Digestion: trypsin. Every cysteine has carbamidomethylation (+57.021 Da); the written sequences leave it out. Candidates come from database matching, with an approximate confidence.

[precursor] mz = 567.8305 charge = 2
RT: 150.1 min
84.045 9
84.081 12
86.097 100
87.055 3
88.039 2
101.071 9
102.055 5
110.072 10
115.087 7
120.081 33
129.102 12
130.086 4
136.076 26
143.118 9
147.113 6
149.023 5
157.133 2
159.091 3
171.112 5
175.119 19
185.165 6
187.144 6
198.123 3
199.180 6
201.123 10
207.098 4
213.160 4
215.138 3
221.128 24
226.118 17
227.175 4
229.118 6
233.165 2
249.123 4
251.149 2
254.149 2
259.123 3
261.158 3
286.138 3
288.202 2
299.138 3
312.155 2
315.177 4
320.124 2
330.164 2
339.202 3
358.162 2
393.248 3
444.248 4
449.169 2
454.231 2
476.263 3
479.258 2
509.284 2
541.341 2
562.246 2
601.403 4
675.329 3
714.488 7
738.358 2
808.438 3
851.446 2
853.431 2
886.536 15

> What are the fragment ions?
m/z 175.119: y1
m/z 288.202: y2
m/z 601.403: y5
m/z 714.488: y6
m/z 886.536: y8
m/z 249.123: b2
m/z 221.128: a2
m/z 199.180: internal LL-CO
m/z 201.123: internal LS
m/z 227.175: internal LL
m/z 229.118: internal DL
m/z 286.138: internal GDL
m/z 320.124: internal FGD
m/z 86.097: imm(L/I)
m/z 88.039: imm(D)
m/z 120.081: imm(F)

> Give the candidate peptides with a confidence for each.
TFGDLSLLIR, 99%